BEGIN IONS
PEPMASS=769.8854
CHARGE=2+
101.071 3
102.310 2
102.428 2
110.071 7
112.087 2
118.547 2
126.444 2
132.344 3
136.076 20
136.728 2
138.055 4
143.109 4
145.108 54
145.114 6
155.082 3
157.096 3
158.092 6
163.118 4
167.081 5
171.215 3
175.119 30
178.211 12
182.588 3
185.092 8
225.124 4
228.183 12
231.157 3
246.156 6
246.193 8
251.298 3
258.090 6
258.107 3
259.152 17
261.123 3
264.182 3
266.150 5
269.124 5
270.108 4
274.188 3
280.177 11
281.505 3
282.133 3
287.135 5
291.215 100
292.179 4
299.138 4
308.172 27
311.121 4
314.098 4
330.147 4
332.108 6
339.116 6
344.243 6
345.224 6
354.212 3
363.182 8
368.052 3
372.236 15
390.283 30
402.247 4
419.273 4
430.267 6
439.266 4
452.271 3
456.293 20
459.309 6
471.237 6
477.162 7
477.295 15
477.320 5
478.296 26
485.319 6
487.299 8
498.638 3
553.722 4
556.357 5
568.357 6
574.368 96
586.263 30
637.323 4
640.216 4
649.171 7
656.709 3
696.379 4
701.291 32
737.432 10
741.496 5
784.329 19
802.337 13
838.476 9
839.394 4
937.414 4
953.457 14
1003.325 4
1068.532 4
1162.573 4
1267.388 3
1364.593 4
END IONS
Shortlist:
* [iTRAQ4plex]-YYDDTYPSVK[iTRAQ4plex], confident, 99%
Mods: an iTRAQ 4-plex tag on the N-terminus and an iTRAQ 4-plex tag on K10
Theoretical neutral mass: 1537.7544 Da
Backbone bonds with an ion: 9 of 9
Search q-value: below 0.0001
Protein match: Coatomer subunit zeta-1 (Copz1, P61924)
Protein positions: 30-39
Order taken from the database: none
Peak assignments: 136.076: imm Y, 145.108: whole tag, 157.096: int(PS-CO), 167.081: int(PS-H2O), 185.092: int(PS), 261.123: int(YP), 274.188: y_1-NH3, 280.177: a_1, 291.215: y_1, 308.172: b_1, 314.098: int(DDT-H2O), 332.108: int(DDT), 390.283: y_2, 459.309: y_3-H2O, 471.237: b_2, 477.320: y_3, 556.357: y_4-H2O, 574.368: y_4, 586.263: b_3, 701.291: b_4, 737.432: y_5, 784.329: b_5-H2O, 802.337: b_5, 838.476: y_6, 1068.532: y_8

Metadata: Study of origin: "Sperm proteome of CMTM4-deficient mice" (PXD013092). The sample analysed here came from Mus musculus. Recorded for this sample: material: sperm; itraq mix: Cmtm4 knockout and wild type. Digestion enzyme: trypsin. Note that the instrument was Q Exactive.